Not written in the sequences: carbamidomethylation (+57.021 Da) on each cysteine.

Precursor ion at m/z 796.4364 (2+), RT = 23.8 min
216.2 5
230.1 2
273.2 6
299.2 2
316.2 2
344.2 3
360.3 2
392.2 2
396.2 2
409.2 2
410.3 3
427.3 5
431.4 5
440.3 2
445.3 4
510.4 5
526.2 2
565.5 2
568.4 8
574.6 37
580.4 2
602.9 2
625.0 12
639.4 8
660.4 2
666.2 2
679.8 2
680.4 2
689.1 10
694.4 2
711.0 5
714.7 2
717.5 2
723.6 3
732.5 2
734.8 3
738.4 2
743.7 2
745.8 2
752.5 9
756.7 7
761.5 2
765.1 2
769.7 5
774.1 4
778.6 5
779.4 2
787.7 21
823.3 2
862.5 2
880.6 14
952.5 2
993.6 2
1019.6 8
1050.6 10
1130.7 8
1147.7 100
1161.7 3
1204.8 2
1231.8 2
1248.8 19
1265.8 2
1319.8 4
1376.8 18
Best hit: SQGATPGIQLAHAGRK
Match confidence: 0.99
Also possible: nothing close
Elemental formula: C67H114N24O21
Calculated mass: 1590.8590 Da
Bond coverage: 12 of 15
Order not shown by the fragments: S1-Q2, G14-K16
Peak assignments: 1147.7 [y11], 574.6 [y11(2+)], 787.7 [prec-H2O(2+)], 1248.8 [y12], 1376.8 [y14], 880.6 [y8], 625.0 [y12(2+)], 689.1 [y14(2+)], 1050.6 [y10], 752.5 [y7], 639.4 [y6], 1130.7 [y11-NH3], 568.4 [y5], 273.2 [b3], 427.3 [b5-H2O], 216.2 [b2], 431.4 [y4], 445.3 [b5], 1319.8 [y13], 1161.7 [b12], 344.2 [b4], 993.6 [y9], 1231.8 [y12-NH3], 694.4 [b8-H2O], 360.3 [y3], 660.4 [y13(2+)]

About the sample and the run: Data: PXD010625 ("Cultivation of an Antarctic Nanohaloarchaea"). Experimental condition: run type: fraction series; organism: Candidatus Nanohaloarchaeum antarcticus with Halorubrum lacusprofundi (enrichment co-culture); material: cells (whole cell protein extract); extract: SDS-PAGE gel slice, in-gel trypsin digest; fraction: gel slice below 52 kDa. Digestion protease: trypsin. The experiment used Orbitrap Fusion Lumos as its mass spectrometer. Fragment masses are of low resolution, good to about 0.5 m/z.